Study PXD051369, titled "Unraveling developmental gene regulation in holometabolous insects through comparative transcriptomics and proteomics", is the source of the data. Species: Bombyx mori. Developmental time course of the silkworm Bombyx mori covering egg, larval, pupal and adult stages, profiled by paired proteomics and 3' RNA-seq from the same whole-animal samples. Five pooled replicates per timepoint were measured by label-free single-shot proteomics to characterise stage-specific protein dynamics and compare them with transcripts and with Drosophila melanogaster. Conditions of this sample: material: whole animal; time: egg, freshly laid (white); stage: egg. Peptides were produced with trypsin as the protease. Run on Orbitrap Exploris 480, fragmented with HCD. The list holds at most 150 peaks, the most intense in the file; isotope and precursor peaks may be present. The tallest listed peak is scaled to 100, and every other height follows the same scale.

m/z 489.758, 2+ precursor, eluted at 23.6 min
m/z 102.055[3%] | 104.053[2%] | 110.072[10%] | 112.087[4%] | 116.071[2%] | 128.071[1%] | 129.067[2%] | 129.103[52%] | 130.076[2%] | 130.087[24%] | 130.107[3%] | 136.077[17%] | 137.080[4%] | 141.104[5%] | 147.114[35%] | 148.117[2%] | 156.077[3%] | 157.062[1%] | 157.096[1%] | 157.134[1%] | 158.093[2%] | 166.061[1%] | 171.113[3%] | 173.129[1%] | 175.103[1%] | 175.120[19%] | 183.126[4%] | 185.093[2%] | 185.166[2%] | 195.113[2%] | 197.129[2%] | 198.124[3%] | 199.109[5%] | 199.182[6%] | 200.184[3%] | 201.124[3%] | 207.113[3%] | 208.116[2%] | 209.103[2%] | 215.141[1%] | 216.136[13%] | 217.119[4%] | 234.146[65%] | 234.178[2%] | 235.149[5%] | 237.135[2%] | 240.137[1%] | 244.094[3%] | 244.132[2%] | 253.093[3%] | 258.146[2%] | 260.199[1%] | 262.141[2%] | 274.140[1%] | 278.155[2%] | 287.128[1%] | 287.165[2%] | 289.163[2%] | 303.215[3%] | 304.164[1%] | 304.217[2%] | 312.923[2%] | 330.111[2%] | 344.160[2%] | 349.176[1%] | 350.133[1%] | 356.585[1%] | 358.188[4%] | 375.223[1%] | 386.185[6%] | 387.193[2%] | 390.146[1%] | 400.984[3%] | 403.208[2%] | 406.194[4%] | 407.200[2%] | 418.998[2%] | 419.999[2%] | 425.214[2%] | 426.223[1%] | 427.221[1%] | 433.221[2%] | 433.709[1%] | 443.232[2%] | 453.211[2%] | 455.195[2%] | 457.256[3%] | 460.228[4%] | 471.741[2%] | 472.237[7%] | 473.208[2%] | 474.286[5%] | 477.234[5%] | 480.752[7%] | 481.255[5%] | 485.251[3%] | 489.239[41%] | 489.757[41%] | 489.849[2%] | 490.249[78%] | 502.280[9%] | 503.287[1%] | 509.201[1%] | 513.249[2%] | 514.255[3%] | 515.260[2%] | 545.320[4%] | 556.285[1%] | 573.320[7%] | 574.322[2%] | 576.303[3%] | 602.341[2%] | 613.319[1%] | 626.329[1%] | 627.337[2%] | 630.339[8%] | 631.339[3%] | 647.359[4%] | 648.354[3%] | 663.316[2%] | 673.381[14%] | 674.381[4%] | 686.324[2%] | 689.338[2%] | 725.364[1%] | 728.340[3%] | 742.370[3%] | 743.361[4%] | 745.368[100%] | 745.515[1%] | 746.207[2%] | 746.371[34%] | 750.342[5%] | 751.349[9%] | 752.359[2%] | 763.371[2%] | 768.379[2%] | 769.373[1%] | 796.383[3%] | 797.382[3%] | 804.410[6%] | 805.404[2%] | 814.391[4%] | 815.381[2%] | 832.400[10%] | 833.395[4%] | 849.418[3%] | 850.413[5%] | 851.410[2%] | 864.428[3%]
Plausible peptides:
1) (+26.02)-RGYVAGDSK (good)
Theoretical neutral mass: 977.4930 Da | Share of listed intensity explained: 58% | Cleavages seen: 7 of 8 | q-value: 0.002 | Order taken from the database: G2-Y3
Marked peaks: y1 at 147.114 | y2 at 234.146 | y3 at 349.176 | y4 at 406.194 | y5 at 477.234 | y6 at 576.303 | y8 at 796.383 | b1 at 183.126 | b3 at 403.208 | b4 at 502.280 | b5 at 573.320 | b5^2 at 287.165 | b6 at 630.339 | b7 at 745.368 | b8 at 832.400 | y1-H2O at 129.103 | y1-NH3 at 130.087 | y2-H2O at 216.136 | y2-NH3 at 217.119 | b3-NH3 at 386.185 | b4-NH3 at 485.251 | b5-NH3 at 556.285 | b5-H2O^2 at 278.155 | b6-NH3 at 613.319 | b7-NH3 at 728.340 | b8-H2O at 814.391 | b8-NH3 at 815.381 | a4 at 474.286 | a5 at 545.320 | a6 at 602.341 | a8 at 804.410 | parent-H2O^2 at 480.752 | parent^2 at 489.757 | int(AG) at 129.067 | int(VA) at 171.113 | int(AGD) at 244.094 | imm R-NH3 at 112.087 | imm Y at 136.077 | y1-H2O 13C at 130.107 | imm Y 13C at 137.080 | y1 13C at 148.117 | y2 13C at 235.149 | y4 13C at 407.200 | parent-H2O^2 13C at 481.255 | b4 13C at 503.287 | b5 13C at 574.322 | b6 13C at 631.339 | b7 13C at 746.371 | y8 13C at 797.382